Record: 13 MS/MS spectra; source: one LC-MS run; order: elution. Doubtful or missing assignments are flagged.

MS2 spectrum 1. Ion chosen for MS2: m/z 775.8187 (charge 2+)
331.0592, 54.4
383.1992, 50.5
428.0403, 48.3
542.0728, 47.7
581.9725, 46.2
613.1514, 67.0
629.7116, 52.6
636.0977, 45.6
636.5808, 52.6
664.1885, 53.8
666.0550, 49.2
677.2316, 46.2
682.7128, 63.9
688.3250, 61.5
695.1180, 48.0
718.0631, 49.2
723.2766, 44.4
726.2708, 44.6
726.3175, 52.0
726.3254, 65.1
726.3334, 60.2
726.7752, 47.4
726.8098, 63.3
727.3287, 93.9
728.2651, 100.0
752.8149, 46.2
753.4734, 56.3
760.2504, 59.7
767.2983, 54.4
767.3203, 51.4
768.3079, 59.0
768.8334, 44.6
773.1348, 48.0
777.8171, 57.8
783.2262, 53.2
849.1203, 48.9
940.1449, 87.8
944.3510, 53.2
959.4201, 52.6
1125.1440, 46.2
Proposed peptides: unassigned

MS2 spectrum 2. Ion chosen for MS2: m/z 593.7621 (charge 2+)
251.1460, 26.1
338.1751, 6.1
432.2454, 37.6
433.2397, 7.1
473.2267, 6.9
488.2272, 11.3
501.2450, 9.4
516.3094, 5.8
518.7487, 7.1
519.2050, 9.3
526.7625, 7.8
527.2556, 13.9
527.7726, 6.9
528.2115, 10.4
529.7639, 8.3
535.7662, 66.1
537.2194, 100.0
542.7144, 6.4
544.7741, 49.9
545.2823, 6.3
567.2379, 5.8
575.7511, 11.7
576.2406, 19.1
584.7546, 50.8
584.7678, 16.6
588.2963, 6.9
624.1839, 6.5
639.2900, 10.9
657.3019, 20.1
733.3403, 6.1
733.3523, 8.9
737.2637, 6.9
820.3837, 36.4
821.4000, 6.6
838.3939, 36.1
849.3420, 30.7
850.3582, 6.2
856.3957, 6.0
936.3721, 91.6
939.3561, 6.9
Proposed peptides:
* LHSYSS(+79.97)PSTK: more likely than not
* LHSYS(+79.97)SPSTK: less likely
Positional isomers that this scan does not fully resolve.
Annotated peaks, taking the likeliest candidate:
y4	432.2454
y7	849.3420
y8	936.3721
y9++	537.2194
b4	501.2450
b8	939.3561
y6-H3PO4	588.2963
y8-H3PO4	838.3939
y9-H3PO4++	488.2272
y9-H2O++	528.2115
b6-H3PO4	657.3019
b6-H2O	737.2637
precursor-H3PO4++	544.7741
precursor-H2O++	584.7546

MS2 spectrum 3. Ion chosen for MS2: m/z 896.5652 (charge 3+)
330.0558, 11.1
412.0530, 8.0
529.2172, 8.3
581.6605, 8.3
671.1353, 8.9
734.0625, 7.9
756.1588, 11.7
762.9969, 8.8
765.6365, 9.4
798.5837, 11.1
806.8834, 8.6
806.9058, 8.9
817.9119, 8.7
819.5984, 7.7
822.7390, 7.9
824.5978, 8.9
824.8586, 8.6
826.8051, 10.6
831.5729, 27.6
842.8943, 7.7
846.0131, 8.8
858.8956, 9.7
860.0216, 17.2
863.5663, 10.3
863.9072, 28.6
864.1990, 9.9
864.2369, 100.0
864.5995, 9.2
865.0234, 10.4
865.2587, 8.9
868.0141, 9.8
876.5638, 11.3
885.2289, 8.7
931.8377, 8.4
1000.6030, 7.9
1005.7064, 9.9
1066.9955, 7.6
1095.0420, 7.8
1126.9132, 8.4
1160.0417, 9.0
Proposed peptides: no reliable match

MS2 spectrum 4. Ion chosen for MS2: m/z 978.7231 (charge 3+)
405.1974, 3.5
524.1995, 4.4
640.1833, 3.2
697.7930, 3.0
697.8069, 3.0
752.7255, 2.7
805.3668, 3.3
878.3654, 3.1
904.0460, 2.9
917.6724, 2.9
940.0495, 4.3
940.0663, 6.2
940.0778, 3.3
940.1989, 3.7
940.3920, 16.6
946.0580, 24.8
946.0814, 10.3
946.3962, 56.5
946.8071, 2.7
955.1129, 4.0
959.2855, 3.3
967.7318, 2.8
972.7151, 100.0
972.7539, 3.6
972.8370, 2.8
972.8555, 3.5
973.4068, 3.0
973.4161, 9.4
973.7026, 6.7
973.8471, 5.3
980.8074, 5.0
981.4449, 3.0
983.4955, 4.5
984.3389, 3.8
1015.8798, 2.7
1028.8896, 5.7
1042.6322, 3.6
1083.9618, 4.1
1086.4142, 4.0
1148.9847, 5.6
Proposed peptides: no confident match

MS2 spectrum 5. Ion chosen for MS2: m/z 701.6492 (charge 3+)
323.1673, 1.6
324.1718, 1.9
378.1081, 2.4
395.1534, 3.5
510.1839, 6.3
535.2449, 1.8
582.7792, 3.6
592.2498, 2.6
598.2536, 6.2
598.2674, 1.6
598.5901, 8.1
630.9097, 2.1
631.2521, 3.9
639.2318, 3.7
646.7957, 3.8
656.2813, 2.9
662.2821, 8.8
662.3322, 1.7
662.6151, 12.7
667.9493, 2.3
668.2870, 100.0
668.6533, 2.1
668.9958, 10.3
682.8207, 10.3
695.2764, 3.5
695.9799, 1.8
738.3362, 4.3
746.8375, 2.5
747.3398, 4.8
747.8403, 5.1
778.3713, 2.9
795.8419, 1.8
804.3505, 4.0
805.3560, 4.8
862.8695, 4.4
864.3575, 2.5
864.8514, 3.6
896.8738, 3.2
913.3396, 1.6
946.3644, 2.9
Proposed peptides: unidentified

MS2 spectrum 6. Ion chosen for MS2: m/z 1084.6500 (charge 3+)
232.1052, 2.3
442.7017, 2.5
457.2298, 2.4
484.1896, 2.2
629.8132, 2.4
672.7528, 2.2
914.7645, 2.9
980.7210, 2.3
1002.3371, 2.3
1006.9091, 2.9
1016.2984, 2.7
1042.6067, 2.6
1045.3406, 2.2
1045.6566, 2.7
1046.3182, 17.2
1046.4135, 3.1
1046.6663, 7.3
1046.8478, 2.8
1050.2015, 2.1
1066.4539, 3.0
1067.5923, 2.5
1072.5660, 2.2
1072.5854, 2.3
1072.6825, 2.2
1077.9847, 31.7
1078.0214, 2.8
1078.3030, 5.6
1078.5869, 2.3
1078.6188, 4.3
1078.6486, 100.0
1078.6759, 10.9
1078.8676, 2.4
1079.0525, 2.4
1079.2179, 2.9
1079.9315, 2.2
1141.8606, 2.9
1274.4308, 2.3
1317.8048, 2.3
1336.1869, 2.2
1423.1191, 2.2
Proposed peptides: unassigned

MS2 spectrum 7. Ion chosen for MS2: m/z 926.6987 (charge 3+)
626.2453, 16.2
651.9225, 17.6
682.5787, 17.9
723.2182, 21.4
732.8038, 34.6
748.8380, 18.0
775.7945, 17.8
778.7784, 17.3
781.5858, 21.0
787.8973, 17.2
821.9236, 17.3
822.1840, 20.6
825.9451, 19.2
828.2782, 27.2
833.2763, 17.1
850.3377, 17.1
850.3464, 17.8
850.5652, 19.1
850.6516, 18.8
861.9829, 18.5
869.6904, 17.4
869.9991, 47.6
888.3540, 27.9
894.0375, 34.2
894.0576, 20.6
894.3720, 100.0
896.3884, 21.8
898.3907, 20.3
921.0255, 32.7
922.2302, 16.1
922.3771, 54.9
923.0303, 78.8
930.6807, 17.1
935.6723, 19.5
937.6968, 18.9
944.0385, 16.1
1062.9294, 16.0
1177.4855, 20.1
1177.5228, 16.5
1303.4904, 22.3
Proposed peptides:
* ATGPPSQNSNIGTGRGS(+79.97)EGDC(+57.02)S(+79.97)PEDK: less likely
* ATGPPS(+79.97)QNSNIGTGRGSEGDC(+57.02)S(+79.97)PEDK: less likely
* ATGPPSQNS(+79.97)NIGTGRGSEGDC(+57.02)S(+79.97)PEDK: less likely
* ATGPPSQNSNIGT(+79.97)GRGSEGDC(+57.02)S(+79.97)PEDK: less likely
Positional isomers that this scan does not fully resolve.
Annotated peaks, taking the likeliest candidate:
y24++	1303.4904
b18++	896.3884
y14-H3PO4++	778.7784
y22-H3PO4++	1177.4855
precursor-H3PO4+++	894.0375
precursor-NH3+++	921.0255
precursor-H3PO4+++ isotope	894.3720

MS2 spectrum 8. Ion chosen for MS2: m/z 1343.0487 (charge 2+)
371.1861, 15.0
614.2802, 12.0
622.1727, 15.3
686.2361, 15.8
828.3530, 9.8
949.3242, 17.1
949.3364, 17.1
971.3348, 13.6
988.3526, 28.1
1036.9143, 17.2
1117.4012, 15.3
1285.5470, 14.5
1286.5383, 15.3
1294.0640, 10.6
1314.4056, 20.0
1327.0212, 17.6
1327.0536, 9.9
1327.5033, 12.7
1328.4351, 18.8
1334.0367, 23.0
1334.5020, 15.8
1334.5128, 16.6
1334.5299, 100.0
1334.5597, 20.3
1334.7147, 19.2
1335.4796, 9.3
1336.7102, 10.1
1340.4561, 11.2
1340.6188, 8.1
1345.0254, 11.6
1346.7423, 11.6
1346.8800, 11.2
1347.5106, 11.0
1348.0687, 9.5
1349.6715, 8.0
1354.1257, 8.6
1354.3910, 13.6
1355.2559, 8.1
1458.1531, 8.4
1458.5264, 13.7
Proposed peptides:
* QLQEDQENNLQDNQTSNSS(+79.97)PC(+57.02)R: about even
* QLQEDQENNLQDNQTSNS(+79.97)SPC(+57.02)R: less likely
Positional isomers that this scan does not fully resolve.
Annotated peaks, taking the likeliest candidate:
y5	686.2361
y8	988.3526
b5	614.2802
b11	1340.6188
y8-NH3	971.3348
y11-NH3	1328.4351
precursor-H3PO4++	1294.0640
precursor-H2O++	1334.0367
precursor-NH3++	1334.5299

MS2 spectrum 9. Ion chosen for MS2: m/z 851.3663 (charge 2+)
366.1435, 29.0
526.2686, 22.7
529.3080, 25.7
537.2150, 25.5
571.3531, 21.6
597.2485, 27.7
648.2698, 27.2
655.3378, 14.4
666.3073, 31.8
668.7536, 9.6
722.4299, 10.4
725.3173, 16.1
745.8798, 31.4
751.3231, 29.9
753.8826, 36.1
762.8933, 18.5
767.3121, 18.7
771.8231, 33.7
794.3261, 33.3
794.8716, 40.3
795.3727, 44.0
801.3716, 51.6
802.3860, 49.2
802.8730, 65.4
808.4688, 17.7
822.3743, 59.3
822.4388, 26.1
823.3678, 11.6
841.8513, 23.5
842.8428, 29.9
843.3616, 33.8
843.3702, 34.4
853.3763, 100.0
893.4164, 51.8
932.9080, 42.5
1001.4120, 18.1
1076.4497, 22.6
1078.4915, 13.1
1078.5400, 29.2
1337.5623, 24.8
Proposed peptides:
* SGKS(+79.97)PSPSPTS(+79.97)PGSLR: about even
* SGKS(+79.97)PSPS(+79.97)PTSPGSLR: less likely
* SGKS(+79.97)PSPSPT(+79.97)SPGSLR: less likely
* SGKSPS(+79.97)PSPTS(+79.97)PGSLR: less likely
Positional isomers that this scan does not fully resolve.
Annotated peaks, taking the likeliest candidate:
y5	529.3080
y10	1078.4915
b5	537.2150
y13-H3PO4++	666.3073
b6-H3PO4	526.2686
precursor-H3PO4++	802.3860
precursor-NH3++	842.8428

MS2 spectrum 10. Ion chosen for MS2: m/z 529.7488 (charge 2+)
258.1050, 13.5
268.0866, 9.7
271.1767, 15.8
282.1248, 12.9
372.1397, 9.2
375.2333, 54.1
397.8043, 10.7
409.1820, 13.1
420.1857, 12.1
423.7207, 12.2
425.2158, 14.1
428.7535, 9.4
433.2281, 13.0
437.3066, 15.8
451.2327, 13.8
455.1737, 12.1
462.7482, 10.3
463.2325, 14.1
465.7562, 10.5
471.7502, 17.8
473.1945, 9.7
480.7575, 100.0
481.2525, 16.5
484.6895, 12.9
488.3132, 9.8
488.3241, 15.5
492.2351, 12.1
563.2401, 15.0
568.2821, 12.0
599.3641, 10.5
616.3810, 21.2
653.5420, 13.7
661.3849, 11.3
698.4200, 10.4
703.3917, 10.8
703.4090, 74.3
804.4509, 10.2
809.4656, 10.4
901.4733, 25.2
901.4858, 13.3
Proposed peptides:
* S(+79.97)STSQISLR: about even
* SS(+79.97)TSQISLR: about even
Positional isomers that this scan does not fully resolve.
Annotated peaks, taking the likeliest candidate:
y3	375.2333
y4	488.3241
y5	616.3810
y6	703.4090
y7	804.4509
y2-NH3	271.1767
b3-H3PO4	258.1050
b5-H3PO4	473.1945
precursor-H3PO4++	480.7575

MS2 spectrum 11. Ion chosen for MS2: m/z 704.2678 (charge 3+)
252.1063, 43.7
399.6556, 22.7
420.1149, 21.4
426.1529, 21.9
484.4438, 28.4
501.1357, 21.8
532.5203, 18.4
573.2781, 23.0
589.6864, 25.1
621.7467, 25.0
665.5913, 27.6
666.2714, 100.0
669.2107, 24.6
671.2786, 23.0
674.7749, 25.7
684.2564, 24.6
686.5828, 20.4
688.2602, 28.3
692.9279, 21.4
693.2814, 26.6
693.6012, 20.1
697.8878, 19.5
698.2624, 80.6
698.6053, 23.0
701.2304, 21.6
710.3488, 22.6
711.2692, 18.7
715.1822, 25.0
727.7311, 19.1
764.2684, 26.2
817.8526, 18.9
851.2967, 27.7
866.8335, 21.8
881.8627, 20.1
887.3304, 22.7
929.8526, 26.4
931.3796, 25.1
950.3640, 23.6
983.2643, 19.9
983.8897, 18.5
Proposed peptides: unknown

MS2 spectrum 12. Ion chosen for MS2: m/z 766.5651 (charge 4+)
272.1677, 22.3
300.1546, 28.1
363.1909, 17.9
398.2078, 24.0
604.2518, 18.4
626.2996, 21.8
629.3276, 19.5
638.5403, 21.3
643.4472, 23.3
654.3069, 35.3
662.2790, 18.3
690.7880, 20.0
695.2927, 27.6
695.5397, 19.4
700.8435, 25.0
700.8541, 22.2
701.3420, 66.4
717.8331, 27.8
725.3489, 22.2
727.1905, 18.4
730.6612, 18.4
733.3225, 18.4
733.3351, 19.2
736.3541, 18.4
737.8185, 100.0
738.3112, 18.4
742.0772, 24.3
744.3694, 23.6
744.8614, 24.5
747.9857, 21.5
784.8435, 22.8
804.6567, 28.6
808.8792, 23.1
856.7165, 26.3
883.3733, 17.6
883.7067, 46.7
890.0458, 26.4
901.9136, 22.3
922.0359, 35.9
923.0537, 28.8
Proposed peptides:
* VAEPGAEATS(+79.97)S(+79.97)TGEESGSEHPPAVPMHNK: about even
* VAEPGAEATS(+79.97)ST(+79.97)GEESGSEHPPAVPMHNK: less likely
* VAEPGAEAT(+79.97)S(+79.97)STGEESGSEHPPAVPMHNK: less likely
* VAEPGAEATSS(+79.97)T(+79.97)GEESGSEHPPAVPMHNK: less likely
Positional isomers that this scan does not fully resolve.
Annotated peaks, taking the likeliest candidate:
y3	398.2078
y5	626.2996
y6++	363.1909
y13++	700.8435
y14++	744.3694
y15++	808.8792
y17++	901.9136
y26+++	922.0359
b3	300.1546
b7	654.3069
b8	725.3489
precursor-H3PO4++++	742.0772

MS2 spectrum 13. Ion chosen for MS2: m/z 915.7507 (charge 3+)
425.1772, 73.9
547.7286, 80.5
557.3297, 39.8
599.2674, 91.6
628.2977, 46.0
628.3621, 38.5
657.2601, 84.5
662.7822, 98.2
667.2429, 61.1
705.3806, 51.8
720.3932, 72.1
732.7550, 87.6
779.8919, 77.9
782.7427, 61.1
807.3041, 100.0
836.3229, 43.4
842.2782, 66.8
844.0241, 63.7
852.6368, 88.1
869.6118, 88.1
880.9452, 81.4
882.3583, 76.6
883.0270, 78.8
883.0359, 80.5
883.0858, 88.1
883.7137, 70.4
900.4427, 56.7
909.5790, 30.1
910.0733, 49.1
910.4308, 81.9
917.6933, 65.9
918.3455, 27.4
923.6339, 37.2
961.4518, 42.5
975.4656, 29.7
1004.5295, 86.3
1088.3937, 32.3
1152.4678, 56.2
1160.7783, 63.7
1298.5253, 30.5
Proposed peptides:
* EKEEETKTSNGDLSDS(+79.97)TVSADPVVK: less likely
* EKEEETKTSNGDLSDST(+79.97)VSADPVVK: less likely
* EKEEETKTSNGDLS(+79.97)DSTVSADPVVK: less likely
* EKEEETKTSNGDLSDSTVS(+79.97)ADPVVK: less likely
Positional isomers that this scan does not fully resolve.
Annotated peaks, taking the likeliest candidate:
y5	557.3297
y6	628.3621
y11++	599.2674
b8	975.4656
b21++	1152.4678
precursor-H3PO4+++	883.0858
precursor-NH3+++	910.0733

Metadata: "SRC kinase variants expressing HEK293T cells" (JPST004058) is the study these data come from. The origin of the sample is Homo sapiens. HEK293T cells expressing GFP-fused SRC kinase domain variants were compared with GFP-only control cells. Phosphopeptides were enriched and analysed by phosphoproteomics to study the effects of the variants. Sample conditions: strain: HEK293T; material: cell lysate; extract: TiO2 phosphopeptide enrichment. For digestion, trypsin was used.